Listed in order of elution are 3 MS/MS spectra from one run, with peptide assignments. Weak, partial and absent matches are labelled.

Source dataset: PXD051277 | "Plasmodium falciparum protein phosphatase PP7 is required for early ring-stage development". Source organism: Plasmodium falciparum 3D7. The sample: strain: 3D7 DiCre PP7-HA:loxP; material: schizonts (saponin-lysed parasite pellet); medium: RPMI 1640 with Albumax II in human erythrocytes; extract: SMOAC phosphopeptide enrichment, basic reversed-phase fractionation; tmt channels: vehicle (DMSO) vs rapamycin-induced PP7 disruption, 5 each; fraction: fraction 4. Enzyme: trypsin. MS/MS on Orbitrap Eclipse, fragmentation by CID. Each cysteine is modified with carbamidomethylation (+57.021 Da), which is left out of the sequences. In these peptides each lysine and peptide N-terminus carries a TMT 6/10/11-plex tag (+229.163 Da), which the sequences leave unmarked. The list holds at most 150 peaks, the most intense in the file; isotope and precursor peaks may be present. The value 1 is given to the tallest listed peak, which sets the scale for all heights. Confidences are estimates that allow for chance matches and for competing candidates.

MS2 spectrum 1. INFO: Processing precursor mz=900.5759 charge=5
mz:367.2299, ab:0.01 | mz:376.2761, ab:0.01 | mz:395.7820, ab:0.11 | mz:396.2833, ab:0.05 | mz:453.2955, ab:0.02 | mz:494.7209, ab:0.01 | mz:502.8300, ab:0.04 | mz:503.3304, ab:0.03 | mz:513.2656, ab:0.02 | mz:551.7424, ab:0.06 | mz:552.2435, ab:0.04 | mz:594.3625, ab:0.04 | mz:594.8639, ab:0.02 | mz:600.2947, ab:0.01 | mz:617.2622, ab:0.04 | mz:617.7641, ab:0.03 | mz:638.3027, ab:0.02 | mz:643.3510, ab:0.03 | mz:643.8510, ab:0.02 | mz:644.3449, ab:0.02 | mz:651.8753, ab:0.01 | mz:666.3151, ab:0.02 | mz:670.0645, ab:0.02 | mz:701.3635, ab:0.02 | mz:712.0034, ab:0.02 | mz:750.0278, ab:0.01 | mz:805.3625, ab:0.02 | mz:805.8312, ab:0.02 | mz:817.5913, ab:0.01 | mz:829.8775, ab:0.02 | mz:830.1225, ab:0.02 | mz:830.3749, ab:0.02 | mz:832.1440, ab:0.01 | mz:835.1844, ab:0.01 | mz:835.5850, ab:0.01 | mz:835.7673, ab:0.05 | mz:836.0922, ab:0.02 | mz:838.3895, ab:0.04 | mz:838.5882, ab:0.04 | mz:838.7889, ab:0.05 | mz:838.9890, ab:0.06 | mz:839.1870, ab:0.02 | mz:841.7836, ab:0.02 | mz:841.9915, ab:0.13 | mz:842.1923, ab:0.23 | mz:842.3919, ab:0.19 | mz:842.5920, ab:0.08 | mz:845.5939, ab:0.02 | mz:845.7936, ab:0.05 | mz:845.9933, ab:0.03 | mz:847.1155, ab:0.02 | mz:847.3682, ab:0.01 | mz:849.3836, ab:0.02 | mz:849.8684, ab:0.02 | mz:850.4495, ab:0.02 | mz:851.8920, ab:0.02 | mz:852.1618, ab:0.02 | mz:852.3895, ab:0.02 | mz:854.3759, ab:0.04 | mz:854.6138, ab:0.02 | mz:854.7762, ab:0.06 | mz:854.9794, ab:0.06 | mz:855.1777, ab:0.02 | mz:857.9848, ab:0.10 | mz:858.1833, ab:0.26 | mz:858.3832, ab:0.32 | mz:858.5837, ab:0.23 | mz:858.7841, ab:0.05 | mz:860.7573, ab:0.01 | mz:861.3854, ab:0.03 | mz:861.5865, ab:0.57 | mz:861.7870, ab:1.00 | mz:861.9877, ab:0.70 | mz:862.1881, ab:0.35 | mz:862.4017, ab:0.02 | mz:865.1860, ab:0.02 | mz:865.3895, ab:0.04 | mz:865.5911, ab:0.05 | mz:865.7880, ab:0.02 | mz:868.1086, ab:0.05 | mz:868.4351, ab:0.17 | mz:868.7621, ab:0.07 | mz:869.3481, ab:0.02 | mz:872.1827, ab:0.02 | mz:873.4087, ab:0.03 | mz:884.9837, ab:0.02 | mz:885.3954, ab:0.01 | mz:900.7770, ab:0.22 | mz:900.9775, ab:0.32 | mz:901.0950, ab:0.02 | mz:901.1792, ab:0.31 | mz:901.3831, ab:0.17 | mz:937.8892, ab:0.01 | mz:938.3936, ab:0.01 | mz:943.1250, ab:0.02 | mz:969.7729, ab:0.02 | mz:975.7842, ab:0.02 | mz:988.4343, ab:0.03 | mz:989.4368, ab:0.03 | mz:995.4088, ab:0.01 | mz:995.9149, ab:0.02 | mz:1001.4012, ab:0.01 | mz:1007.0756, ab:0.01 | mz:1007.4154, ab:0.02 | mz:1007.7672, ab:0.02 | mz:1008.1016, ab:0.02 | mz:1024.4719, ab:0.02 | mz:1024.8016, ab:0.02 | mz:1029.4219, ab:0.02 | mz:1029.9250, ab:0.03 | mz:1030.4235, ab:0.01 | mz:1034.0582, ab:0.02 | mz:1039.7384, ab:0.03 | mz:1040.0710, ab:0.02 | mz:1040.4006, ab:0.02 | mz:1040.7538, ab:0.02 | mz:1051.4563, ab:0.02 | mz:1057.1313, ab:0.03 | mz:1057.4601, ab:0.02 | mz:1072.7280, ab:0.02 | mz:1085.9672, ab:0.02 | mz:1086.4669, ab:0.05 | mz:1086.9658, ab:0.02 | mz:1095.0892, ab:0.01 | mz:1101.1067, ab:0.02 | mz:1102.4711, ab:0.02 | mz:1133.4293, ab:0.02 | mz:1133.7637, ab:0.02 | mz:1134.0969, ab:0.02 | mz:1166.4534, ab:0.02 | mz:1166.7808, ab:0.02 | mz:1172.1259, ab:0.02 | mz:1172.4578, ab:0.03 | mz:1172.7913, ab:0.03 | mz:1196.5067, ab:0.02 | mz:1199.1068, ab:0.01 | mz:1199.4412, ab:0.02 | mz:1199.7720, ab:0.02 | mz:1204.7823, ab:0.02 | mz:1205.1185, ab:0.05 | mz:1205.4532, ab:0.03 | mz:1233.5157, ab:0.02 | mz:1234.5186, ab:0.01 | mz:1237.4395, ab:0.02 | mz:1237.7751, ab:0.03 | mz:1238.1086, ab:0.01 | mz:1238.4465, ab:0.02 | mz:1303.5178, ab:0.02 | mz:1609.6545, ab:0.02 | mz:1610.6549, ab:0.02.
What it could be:
  HNYNDDNMFNDQHNS(ph)IHT(ph)DMEHDNS(ph)VDGKK, probability 80%
Neutral mass: 4497.843 Da
Fragment matches: 376.2761 (y1); 395.7820 (y3^2+); 453.2955 (y4^2+); 502.8300 (y5^2+); 643.3510 (y7^2+); 513.2656 (y9^3+); 638.3027 (y12^3+); 367.2299 (b1); 873.4087 (b5); 988.4343 (b6); 494.7209 (b6^2+); 1102.4711 (b7); 551.7424 (b7^2+); 1233.5157 (b8); 617.2622 (b8^2+); 1609.6545 (b11); 937.8892 (b13^2+); 594.3625 (y7-H3PO4^2+); 651.8753 (y8-H3PO4^2+); 850.4495 (y11-H3PO4^2+); 1029.4219 (b15-H3PO4^2+); 1085.9672 (b16-H3PO4^2+); 396.2833 (y3^2+ 13C); 503.3304 (y5^2+ 13C); 552.2435 (b7^2+ 13C); 594.8639 (y7-H3PO4^2+ 13C); 617.7641 (b8^2+ 13C); 643.8510 (y7^2+ 13C); 938.3936 (b13^2+ 13C); 989.4368 (b6 13C); 1029.9250 (b15-H3PO4^2+ 13C); 1030.4235 (b15-H3PO4^2+ 13C2); 1234.5186 (b8 13C); 1610.6549 (b11 13C)

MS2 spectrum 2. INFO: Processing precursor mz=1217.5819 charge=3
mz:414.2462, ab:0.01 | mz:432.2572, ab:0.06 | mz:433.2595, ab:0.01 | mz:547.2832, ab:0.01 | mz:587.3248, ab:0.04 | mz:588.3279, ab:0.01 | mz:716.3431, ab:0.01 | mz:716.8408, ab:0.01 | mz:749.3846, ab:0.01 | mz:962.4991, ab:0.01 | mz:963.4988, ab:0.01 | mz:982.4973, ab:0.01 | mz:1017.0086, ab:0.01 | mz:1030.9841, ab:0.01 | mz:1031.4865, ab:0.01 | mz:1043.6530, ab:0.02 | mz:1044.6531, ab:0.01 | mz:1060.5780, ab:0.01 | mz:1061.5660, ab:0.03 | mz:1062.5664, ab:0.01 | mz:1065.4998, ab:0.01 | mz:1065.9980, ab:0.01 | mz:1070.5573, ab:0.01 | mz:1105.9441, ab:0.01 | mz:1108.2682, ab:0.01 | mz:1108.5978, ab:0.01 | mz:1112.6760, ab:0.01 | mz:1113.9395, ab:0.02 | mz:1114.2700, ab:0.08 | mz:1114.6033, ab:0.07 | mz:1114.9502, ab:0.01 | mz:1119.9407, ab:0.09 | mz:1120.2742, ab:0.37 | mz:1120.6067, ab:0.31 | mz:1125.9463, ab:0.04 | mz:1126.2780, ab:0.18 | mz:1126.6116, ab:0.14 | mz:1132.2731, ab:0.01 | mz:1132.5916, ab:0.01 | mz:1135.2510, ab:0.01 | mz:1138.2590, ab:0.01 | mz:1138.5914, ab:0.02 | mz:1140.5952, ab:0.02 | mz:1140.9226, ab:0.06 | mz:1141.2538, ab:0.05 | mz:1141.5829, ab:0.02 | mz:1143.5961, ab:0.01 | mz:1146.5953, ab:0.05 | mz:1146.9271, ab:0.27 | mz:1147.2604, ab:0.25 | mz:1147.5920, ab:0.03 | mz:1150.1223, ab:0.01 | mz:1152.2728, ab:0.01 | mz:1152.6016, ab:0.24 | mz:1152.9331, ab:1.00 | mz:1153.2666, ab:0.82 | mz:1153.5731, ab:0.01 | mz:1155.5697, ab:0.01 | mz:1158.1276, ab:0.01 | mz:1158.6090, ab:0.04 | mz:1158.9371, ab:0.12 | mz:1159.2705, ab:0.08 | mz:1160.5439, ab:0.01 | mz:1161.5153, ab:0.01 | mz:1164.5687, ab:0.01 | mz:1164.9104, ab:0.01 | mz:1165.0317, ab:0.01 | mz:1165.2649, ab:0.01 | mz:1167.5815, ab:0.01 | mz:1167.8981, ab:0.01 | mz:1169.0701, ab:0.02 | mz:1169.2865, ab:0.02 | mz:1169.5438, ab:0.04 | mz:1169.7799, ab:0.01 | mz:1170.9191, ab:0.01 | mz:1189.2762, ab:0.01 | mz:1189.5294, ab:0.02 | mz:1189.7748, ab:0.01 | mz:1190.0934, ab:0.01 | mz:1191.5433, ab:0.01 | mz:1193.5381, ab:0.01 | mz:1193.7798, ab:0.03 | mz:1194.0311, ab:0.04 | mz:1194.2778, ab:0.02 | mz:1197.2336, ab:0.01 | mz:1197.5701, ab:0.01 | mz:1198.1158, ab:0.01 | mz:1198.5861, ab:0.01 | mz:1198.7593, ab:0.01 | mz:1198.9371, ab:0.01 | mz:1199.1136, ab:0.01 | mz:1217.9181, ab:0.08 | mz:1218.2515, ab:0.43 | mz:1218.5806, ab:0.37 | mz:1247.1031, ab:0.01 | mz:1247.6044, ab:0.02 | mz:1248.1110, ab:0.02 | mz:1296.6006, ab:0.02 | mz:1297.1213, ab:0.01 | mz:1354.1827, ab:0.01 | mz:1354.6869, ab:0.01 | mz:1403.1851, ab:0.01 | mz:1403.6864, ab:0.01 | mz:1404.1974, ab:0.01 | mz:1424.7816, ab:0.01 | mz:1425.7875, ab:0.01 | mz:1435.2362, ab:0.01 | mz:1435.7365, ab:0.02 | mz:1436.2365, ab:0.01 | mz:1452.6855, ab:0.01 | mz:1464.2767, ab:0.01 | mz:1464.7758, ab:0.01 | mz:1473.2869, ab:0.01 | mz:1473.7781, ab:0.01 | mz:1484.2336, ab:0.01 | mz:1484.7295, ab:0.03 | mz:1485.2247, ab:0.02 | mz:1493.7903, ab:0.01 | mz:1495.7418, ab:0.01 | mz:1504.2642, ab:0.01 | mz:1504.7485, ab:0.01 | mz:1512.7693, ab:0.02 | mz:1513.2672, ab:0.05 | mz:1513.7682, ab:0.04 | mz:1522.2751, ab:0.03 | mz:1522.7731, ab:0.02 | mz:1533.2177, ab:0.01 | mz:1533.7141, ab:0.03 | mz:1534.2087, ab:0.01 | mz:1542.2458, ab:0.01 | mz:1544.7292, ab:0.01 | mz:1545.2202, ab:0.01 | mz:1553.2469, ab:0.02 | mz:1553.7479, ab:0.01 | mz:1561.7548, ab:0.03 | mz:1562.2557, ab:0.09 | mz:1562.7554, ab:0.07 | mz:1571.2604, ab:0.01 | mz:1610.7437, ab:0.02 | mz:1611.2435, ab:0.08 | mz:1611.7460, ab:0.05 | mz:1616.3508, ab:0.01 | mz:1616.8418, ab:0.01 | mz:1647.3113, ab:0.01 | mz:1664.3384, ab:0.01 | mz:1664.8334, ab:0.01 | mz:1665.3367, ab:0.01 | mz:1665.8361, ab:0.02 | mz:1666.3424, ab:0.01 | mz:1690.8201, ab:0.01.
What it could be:
  IEDKVS(ph)TIS(ph)ACEKS(ph)DVNVTTNGISR, probability 30%
  IEDKVS(ph)T(ph)ISACEKS(ph)DVNVTTNGISR, probability 20%
  IEDKVS(ph)T(ph)IS(ph)ACEKSDVNVTTNGISR, probability 20%
  IEDKVST(ph)IS(ph)ACEKS(ph)DVNVTTNGISR, probability 10%
The doubt is over which residue is modified.
Organism: Plasmodium falciparum
Neutral mass: 3649.724 Da
Fragment matches (top candidate): 432.2572 (y4); 1060.5780 (y10); 587.3248 (b3); 1043.6530 (b5); 1424.7816 (b8); 414.2462 (y4-H2O); 1112.6760 (b6-H3PO4); 1247.1031 (b15-H3PO4^2+); 1403.1851 (b18-H3PO4^2+); 1544.7292 (b20-NH3^2+); 433.2595 (y4 13C); 588.3279 (b3 13C); 1044.6531 (b5 13C); 1247.6044 (b15-H3PO4^2+ 13C); 1248.1110 (b15-H3PO4^2+ 13C2); 1403.6864 (b18-H3PO4^2+ 13C); 1404.1974 (b18-H3PO4^2+ 13C2); 1425.7875 (b8 13C); 1545.2202 (b20-NH3^2+ 13C)

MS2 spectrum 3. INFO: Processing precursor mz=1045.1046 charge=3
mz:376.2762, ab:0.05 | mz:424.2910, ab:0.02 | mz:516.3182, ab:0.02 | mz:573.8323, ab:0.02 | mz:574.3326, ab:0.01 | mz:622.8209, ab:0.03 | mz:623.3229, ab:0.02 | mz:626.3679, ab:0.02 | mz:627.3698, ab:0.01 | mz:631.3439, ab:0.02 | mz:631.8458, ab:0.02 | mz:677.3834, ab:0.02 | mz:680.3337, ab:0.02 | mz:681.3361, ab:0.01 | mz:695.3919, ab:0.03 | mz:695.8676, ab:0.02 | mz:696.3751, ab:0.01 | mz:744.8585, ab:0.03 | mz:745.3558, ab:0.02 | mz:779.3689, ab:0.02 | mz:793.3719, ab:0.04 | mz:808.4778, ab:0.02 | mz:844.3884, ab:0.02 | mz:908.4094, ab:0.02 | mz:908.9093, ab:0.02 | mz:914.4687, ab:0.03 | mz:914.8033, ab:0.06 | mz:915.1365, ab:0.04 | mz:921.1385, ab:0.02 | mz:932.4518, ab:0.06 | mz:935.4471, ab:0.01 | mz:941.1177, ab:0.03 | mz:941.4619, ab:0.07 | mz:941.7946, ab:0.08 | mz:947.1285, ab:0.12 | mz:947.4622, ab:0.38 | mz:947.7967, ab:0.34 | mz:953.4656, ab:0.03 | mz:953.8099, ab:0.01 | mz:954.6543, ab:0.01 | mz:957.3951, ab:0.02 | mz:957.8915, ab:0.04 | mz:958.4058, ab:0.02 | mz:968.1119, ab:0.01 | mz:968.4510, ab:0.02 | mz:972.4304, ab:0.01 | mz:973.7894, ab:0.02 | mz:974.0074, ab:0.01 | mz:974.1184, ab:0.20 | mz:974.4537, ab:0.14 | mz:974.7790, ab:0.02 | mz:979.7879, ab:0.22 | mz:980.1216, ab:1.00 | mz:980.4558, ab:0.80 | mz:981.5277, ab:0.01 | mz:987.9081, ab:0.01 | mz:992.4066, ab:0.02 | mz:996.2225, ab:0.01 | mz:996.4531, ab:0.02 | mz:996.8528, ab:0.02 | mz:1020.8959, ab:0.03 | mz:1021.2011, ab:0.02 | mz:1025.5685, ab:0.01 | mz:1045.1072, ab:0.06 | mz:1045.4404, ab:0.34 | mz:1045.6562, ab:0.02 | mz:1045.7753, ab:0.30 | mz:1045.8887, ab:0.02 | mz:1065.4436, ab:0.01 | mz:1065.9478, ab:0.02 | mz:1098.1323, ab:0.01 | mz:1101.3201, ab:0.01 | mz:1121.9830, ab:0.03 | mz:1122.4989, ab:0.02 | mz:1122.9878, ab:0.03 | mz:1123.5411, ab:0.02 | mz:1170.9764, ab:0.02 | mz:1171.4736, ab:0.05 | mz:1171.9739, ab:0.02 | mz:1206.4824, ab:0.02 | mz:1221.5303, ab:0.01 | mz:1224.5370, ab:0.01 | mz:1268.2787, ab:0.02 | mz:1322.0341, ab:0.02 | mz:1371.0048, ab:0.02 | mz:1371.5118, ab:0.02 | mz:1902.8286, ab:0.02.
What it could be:
  KIFS(ph)DDDES(ph)EES(ph)FLS(ph)SYK, probability 75%
  KIFS(ph)DDDES(ph)EES(ph)FLSS(ph)YK, probability 10%
The doubt is over which residue is modified.
Organism: Plasmodium falciparum
Neutral mass: 3132.292 Da
Fragment matches (top candidate): 376.2762 (y1); 626.3679 (y3); 793.3719 (y4); 424.2910 (b3^2+); 622.8209 (b6^2+); 680.3337 (b7^2+); 744.8585 (b8^2+); 957.3951 (b11^2+); 1170.9764 (b14^2+); 695.3919 (y4-H3PO4); 808.4778 (y5-H3PO4); 516.3182 (b5-H3PO4^2+); 573.8323 (b6-H3PO4^2+); 631.3439 (b7-H3PO4^2+); 695.8676 (b8-H3PO4^2+); 779.3689 (b9-H3PO4^2+); 908.4094 (b11-H3PO4^2+); 1065.4436 (b13-H3PO4^2+); 1121.9830 (b14-H3PO4^2+); 1371.0048 (b17-NH3^2+); 1045.1072 (prec^3+); 574.3326 (b6-H3PO4^2+ 13C); 623.3229 (b6^2+ 13C); 627.3698 (y3 13C); 631.8458 (b7-H3PO4^2+ 13C); 696.3751 (b8-H3PO4^2+ 13C); 745.3558 (b8^2+ 13C); 908.9093 (b11-H3PO4^2+ 13C); 957.8915 (b11^2+ 13C); 1065.9478 (b13-H3PO4^2+ 13C); 1371.5118 (b17-NH3^2+ 13C)